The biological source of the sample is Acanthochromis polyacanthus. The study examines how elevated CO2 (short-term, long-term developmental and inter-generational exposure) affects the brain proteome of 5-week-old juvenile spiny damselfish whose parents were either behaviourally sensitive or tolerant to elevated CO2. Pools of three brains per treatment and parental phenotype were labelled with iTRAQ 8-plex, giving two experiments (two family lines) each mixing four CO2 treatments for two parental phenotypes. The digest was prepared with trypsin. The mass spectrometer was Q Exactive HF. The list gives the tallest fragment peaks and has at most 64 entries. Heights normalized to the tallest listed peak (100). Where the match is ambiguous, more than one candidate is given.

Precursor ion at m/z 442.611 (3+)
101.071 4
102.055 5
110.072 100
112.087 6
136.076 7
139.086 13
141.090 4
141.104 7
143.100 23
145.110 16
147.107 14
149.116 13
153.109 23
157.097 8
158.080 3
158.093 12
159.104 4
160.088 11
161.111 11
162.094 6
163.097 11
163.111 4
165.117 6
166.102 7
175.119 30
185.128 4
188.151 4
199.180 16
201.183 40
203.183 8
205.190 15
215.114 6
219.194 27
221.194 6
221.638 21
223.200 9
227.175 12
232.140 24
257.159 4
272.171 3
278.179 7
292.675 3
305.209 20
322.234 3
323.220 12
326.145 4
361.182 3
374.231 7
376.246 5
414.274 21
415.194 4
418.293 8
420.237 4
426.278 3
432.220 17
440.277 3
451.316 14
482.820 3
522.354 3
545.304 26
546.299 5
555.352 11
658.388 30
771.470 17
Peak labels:
175.119: y1
232.140: y2
361.182: y3
432.220: y4
545.304: y5
658.388: y6
771.470: y7
221.638: b1++
555.352: b2
278.179: b2++
158.093: y1-NH3
215.114: y2-NH3
415.194: y4-NH3
414.274: a1
185.128: internal-LA
199.180: internal-II-CO
227.175: internal-II
102.055: imm E
110.072: imm H
112.087: imm R-NH3
305.209: whole tag
Peptide matches:
1) (itraq8)-HIIILAEGR, 0.99
Chemical formula: C53[13C]7H104N17[15N]O15 | Theoretical neutral mass: 1324.8134 Da | Explained intensity: 50% | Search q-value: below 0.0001 | Protein: adenosylhomocysteinase (A0A3Q1GSM9) | Measured neutral mass: 1324.811 Da